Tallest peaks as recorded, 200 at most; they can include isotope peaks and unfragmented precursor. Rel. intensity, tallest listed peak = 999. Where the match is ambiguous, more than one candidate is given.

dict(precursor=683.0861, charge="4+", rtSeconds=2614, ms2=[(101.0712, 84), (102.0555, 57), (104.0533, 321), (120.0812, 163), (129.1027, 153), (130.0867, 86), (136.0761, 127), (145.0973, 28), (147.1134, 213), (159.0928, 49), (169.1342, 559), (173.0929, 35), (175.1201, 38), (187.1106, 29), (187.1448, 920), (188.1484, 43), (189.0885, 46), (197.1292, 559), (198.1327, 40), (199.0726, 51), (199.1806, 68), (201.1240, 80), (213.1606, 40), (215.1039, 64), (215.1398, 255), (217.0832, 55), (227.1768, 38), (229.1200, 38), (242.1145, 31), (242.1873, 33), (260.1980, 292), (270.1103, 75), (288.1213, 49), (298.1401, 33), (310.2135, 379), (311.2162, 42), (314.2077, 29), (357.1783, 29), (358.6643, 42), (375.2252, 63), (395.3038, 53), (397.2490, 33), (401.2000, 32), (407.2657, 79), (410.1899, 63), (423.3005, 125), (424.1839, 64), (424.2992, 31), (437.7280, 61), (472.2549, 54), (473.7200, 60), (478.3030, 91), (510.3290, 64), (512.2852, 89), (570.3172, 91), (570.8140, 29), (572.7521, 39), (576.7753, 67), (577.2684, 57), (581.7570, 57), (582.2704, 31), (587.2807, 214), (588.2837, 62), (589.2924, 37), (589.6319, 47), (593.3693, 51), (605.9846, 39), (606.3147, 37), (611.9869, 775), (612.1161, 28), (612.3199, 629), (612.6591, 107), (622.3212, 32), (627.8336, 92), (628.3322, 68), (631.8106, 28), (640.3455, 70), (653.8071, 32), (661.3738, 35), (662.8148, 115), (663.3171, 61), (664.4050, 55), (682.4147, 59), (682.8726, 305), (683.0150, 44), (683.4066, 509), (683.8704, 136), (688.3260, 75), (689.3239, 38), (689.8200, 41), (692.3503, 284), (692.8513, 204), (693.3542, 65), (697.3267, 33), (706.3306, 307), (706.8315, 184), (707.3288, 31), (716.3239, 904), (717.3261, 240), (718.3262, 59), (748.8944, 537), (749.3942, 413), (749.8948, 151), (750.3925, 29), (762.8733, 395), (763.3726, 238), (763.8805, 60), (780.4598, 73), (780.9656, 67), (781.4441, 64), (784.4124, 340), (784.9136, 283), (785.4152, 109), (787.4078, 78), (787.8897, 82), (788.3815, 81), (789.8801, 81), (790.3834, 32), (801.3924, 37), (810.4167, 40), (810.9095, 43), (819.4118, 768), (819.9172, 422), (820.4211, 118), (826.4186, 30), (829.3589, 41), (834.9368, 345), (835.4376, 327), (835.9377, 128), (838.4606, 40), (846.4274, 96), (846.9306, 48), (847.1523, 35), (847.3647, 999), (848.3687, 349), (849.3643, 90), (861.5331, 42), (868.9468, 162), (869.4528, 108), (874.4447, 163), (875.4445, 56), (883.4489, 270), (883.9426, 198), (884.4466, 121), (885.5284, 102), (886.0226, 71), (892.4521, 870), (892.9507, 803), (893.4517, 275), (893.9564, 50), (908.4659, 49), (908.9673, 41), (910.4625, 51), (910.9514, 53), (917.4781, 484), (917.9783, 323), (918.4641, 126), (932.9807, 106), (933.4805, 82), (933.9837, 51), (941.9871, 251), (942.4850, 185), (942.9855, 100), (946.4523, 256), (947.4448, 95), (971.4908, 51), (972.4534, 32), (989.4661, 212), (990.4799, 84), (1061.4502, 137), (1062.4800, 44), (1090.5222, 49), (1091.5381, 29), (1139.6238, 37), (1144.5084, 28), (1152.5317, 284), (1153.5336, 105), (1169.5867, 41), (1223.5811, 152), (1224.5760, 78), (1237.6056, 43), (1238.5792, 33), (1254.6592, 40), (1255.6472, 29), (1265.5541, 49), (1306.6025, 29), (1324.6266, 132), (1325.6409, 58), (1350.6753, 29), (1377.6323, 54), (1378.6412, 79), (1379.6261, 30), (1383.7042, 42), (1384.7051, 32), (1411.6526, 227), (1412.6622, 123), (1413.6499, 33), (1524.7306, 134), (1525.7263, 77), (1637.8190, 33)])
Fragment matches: 101.0712 [imm Q]; 102.0555 [imm E]; 104.0533 [imm M]; 120.0812 [imm F]; 129.1027 [y1-H2O]; 130.0867 [y1-NH3]; 136.0761 [imm Y]; 145.0973 [internal TA-CO]; 147.1134 [y1]; 173.0929 [internal TA]; 189.0885 [internal DT-CO]; 199.0726 [internal DT-H2O]; 201.1240 [internal EV-CO]; 215.1039 [internal VD]; 217.0832 [internal DT]; 229.1200 [internal EV]; 242.1873 [y2-H2O]; 260.1980 [y2]; 270.1103 [internal DTA-H2O]; 288.1213 [internal DTA]; 358.6643 [b6²⁺]; 407.2657 [y3]; 424.1839 [b7²⁺]; 472.2549 [b4]; 473.7200 [b8²⁺]; 478.3030 [y4]; 570.3172 [y9²⁺]; 570.8140 [y9²⁺ M+1]; 572.7521 [b10-H2O²⁺]; 581.7570 [b10²⁺]; 587.2807 [b5]; 588.2837 [b5 M+1]; 589.2924 [b5 M+2]; 627.8336 [y10²⁺]; 628.3322 [y10²⁺ M+1]; 688.3260 [a6]; 689.3239 [a6 M+1]; 692.3503 [y11²⁺]; 692.8513 [y11²⁺ M+1]; 693.3542 [y11²⁺ M+2]; 716.3239 [b6]; 717.3261 [b6 M+1]; 718.3262 [b6 M+2]; 748.8944 [y12²⁺]; 749.3942 [y12²⁺ M+1]; 749.8948 [y12²⁺ M+2]; 750.3925 [y12²⁺ M+3]; 784.4124 [y13²⁺]; 784.9136 [y13²⁺ M+1]; 785.4152 [y13²⁺ M+2]; 826.4186 [y14-NH3²⁺]; 829.3589 [b7-H2O]; 834.9368 [y14²⁺]; 835.4376 [y14²⁺ M+1]; 835.9377 [y14²⁺ M+2]; 847.3647 [b7]; 848.3687 [b7 M+1]; 849.3643 [b7 M+2]; 861.5331 [y7]; 883.4489 [y15-H2O²⁺]; 883.9426 [y15-H2O²⁺ M+1]; 884.4466 [y15-H2O²⁺ M+2]; 892.4521 [y15²⁺]; 892.9507 [y15²⁺ M+1]; 893.4517 [y15²⁺ M+2]; 893.9564 [y15²⁺ M+3]; 932.9807 [y16-H2O²⁺]; 933.4805 [y16-H2O²⁺ M+1]; 933.9837 [y16-H2O²⁺ M+2]; 941.9871 [y16²⁺]; 942.4850 [y16²⁺ M+1]; 942.9855 [y16²⁺ M+2]; 1061.4502 [b9]; 1139.6238 [y9]; 1144.5084 [b10-H2O]; 1254.6592 [y10]; 1383.7042 [y11]; 1384.7051 [y11 M+1]
Proposed peptide: SREVDEMVDTALEDYDRQVAFLK (99%)
Share of listed intensity explained: 46% | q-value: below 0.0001 | Organism: Nitratidesulfovibrio vulgaris
Probable co-eluting peptide: TLPVILSTAYDSFQHDLK [z=3] - 215.1398 [b2]; 375.2252 [y3]; 512.2852 [y4]; 640.3455 [y5]; 787.4078 [y6]; 874.4447 [y7]; 989.4661 [y8]; 1152.5317 [y9]; 1223.5811 [y10]; 1324.6266 [y11]; 1411.6526 [y12]; 1524.7306 [y13]; 1637.8190 [y14]

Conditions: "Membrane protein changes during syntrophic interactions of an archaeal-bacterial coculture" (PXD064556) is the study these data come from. Organisms in this study: Nitratidesulfovibrio vulgaris str. Hildenborough and Methanococcus maripaludis S2. Sample conditions: material: whole cells; medium: CCMA medium, anaerobic, 37 °C; time: stationary phase. Protein cleavage by trypsin. Fragmentation: HCD; instrument: Orbitrap Exploris 480.